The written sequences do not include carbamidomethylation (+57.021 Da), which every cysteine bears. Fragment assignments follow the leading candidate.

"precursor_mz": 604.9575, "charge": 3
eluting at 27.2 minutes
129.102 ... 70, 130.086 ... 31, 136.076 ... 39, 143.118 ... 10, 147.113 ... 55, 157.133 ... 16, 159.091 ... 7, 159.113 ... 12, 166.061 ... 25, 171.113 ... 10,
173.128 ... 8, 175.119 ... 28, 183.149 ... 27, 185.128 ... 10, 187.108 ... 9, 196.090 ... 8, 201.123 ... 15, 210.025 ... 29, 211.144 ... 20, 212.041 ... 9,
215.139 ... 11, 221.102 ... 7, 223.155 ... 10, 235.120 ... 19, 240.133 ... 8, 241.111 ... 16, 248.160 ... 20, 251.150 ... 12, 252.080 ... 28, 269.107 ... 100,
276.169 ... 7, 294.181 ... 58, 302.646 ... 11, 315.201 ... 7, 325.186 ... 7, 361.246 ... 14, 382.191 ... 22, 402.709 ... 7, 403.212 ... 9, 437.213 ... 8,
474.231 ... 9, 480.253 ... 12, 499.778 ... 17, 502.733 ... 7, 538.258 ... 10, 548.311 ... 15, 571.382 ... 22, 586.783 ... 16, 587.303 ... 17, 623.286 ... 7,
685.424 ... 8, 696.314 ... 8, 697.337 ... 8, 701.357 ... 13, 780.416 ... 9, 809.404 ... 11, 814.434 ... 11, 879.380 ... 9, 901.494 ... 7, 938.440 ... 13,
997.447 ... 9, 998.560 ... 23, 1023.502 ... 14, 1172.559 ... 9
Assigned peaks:
b2	269.107
y1-H2O	129.102
y2	294.181
y1	147.113
y1-NH3	130.086
b3	382.191
y10++	586.783
a2	241.111
y8	938.440
y7	809.404
y9++	538.258
y10	1172.559
y6	696.314
internal TTPH	437.213
y2-H2O	276.169
b9++	502.733
Best candidate: MHLGTTPHELTDADFK (99%)
Elemental formula: C79H121N21O26S
Calculated mass: 1811.8512 Da
Precursor error: -0.3 ppm
Intensity explained: 40%
Backbone bonds with an ion: 9 of 15
Protein's organism: Echinococcus multilocularis
Neutral mass: 1811.851 Da
Order not fixed by the main ion series: M1-H2, G4-T6, T11-D14

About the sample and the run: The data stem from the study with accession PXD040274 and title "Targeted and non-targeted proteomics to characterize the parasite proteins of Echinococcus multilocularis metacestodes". Sample species: Echinococcus multilocularis. Conditions of this sample: material: metacestode vesicle tissue; method: nanoLC C18, Q Exactive, data-dependent label-free. The peptides result from digestion with trypsin. Note that fragmentation was by HCD.